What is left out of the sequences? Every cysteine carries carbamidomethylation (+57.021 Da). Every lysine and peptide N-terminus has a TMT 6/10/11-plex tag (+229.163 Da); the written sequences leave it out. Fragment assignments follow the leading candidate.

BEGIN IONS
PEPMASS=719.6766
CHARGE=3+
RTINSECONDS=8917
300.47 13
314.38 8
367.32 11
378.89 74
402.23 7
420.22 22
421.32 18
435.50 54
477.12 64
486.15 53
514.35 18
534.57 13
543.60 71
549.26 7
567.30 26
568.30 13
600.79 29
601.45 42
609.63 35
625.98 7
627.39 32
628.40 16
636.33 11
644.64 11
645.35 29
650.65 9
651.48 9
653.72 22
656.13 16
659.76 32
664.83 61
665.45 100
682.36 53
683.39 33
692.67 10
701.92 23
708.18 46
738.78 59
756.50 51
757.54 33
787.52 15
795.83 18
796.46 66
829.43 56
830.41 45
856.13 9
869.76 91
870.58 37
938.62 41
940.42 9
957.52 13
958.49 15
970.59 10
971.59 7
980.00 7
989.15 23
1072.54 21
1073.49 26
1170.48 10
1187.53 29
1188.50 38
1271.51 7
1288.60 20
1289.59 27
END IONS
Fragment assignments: y3 420.22; y4 567.30; y5 682.36; y6 829.43; y7 957.52; y8 1072.54; y9 1187.53; y10 1288.60; y10^2 644.64; b1 367.32; b2 514.35; b3 627.39; b3^2 314.38; b4 756.50; b4^2 378.89; b5^2 435.50; b6 970.59; b6^2 486.15; b7^2 543.60; b8^2 600.79; b9^2 664.83; b10^2 738.78; b11^2 795.83; b12^2 869.76; b13^3 625.98; b14^3 659.76; y3-18 402.23; y4-18 549.26; y7-17 940.42; y9-17 1170.48; y10-17 1271.51; b7-18^2 534.57; b9-18^2 656.13; y4 13C 568.30; b3 13C 628.40; b6 13C 971.59
Ranked matches:
- HFIEITDDQFDFHTY, 99%
Modifications: only the fixed ones; Molecular formula: C98[13C]4H138N21[15N]O30; Calculated monoisotopic mass: 2156.0054 Da; Precursor mass error: +1.2 ppm; Explained intensity: 55%; Bond coverage: 14 of 14; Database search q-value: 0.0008; Protein match: N-alpha-acetyltransferase 15, NatA auxiliary subunit (NAA15, Q9BXJ9); Location: 514-528; Organism: Homo sapiens

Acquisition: Source species: Homo sapiens. Sample details: run type: fraction series; strain: Jurkat; material: cells; health: T-cell acute lymphoblastic leukemia cell line; time: 4 hours; tmt channels: vehicle (DMSO) x3, ALV1 1 µM, ALV2 1 µM; fraction: 23. Proteins were cut into peptides with trypsin. Acquired on Orbitrap Fusion Lumos with CID. Fragment m/z values are accurate only to about 0.5.